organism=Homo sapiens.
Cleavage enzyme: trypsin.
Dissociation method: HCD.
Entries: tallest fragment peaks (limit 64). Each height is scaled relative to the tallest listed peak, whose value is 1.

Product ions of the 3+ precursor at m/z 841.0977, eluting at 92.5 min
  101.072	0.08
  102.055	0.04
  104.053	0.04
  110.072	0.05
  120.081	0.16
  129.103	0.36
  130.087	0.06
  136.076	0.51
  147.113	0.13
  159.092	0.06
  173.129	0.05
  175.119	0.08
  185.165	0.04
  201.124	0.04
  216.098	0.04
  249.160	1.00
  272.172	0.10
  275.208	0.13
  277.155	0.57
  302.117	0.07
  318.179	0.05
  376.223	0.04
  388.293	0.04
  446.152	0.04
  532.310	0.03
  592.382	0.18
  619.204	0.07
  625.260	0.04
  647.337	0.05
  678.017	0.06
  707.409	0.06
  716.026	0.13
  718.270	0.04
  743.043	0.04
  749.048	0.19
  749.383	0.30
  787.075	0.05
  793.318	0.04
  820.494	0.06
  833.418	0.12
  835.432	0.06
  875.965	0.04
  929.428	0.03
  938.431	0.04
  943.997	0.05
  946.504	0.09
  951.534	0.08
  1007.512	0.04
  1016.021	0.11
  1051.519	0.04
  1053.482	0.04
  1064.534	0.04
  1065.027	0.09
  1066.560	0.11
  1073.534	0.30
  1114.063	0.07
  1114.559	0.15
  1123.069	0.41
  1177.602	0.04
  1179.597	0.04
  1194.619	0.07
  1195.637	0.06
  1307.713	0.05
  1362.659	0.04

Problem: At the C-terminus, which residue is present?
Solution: It is lysine (K).

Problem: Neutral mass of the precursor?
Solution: The neutral mass is 2520.271 Da, from (m/z − 1.00728) × 3.

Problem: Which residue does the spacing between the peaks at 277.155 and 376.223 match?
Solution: The peaks are 99.068 apart, matching valine (V) with residue mass 99.068.

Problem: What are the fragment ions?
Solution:
m/z 147.11: y1
m/z 275.21: y2
m/z 388.29: y3
m/z 592.38: y5
m/z 707.41: y6
m/z 820.49: y7
m/z 951.53: y8
m/z 1066.56: y9
m/z 1194.62: y10
m/z 1307.71: y11
m/z 944.00: y16++
m/z 1016.02: y18++
m/z 1073.53: y19++
m/z 716.03: y19+++
m/z 1123.07: y20++
m/z 749.05: y20+++
m/z 277.16: b2
m/z 376.22: b3
m/z 129.10: y1-H2O
m/z 130.09: y1-NH3
m/z 1177.60: y10-NH3
m/z 1007.51: y18-NH3++
m/z 1064.53: y19-H2O++
m/z 1065.03: y19-NH3++
m/z 1114.06: y20-H2O++
m/z 1114.56: y20-NH3++
m/z 249.16: a2
m/z 318.18: int. GFI
m/z 101.07: Imm-Q
m/z 102.06: Imm-E
m/z 104.05: Imm-M
m/z 110.07: Imm-H
m/z 120.08: Imm-F
m/z 136.08: Imm-Y
m/z 749.38: y20+++ iso1

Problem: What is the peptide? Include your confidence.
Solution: YIVN(deam)GSHEANKLQDMLDGFIKK [99%]